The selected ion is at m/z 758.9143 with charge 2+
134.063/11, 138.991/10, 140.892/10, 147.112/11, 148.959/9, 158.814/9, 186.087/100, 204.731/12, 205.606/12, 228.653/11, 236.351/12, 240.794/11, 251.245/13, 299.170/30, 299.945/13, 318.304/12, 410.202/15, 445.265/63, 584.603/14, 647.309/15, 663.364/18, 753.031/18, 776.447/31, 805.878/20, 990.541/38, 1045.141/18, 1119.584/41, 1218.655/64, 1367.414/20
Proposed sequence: GQIVEDVLTSGLSAK
Estimated confidence: firm, 99%
Modified residues: none; Formula: C65H113N17O24; Theoretical neutral mass: 1515.8144 Da; Precursor mass error: -0.3 ppm; Matched intensity: 50%; Precursor neutral mass: 1515.814 Da
Assignments: 147.112: y1 | 663.364: y7 | 776.447: y8 | 990.541: y10 | 1119.584: y11 | 1218.655: y12 | 186.087: b2 | 299.170: b3

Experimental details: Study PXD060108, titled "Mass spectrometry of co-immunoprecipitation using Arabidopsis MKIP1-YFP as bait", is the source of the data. The origin of the sample is Arabidopsis thaliana. Co-immunoprecipitation with anti-YFP beads coupled to shotgun proteomics was used to identify proteins bound to the plastid protein MKIP1 in Arabidopsis lines expressing MKIP1-YFP, with untransformed wild-type (Col-0) plants as controls. Three independent experiments with multiple replicate plants were analysed separately. Sample conditions: strain: Col-0; extract: anti-YFP co-immunoprecipitate. Protease for the digest: trypsin. The spectra were recorded on Q Exactive. Processing: isotope clusters collapsed and converted to charge 1; other peaks left as measured.